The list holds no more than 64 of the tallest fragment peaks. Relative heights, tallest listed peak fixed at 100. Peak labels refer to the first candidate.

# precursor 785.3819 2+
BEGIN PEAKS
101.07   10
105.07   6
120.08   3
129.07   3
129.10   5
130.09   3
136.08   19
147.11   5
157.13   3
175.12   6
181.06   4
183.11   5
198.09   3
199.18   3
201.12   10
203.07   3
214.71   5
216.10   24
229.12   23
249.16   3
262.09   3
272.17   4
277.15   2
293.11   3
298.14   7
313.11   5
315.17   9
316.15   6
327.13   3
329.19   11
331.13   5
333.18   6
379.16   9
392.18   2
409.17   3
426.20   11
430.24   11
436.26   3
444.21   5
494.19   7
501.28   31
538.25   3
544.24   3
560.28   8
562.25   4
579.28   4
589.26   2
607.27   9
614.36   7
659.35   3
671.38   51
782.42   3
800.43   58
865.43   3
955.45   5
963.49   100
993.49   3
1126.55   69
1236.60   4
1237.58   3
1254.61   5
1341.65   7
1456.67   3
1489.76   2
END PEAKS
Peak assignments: 175.12 is y1+, 272.17 is y2+, 329.19 is y3+, 430.24 is y4+, 501.28 is y5+, 614.36 is y6+, 671.38 is y7+, 800.43 is y8+, 963.49 is y9+, 1126.55 is y10+, 1254.61 is y11+, 1341.65 is y12+, 1456.67 is y13+, 229.12 is b2+, 316.15 is b3+, 444.21 is b4+, 607.27 is b5+, 782.42 is y8-H2O+, 1236.60 is y11-H2O+, 1237.58 is y11-NH3+, 298.14 is b3-H2O+, 426.20 is b4-H2O+, 589.26 is b5-H2O+, 201.12 is a2+, 579.28 is a5+, 198.09 is internal-SQ-H2O, 203.07 is internal-DS, 216.10 is internal-SQ, 293.11 is internal-YE, 313.11 is internal-DSQ-H2O, 327.13 is internal-YY, 331.13 is internal-DSQ, 379.16 is internal-SQY, 494.19 is internal-DSQY, 101.07 is Imm-Q, 136.08 is Imm-Y
Peptide call: LDSQYYEGIATGPR
Confidence: high, 99%
Not ruled out: none
Error: +1.4 ppm
Backbone bonds with an ion: 13 of 13
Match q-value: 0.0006
Neutral mass: 1568.749 Da

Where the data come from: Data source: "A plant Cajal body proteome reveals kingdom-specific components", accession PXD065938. Source species: Nicotiana benthamiana. Sample conditions: material: leaf; extract: streptavidin-enriched biotinylated proteins; treatment: biotin labelling; method: Q Exactive HF, top7; pooled peak list. The proteins were cleaved with trypsin. Fragment m/z values are singly charged equivalents where a charge could be assigned, and as recorded otherwise.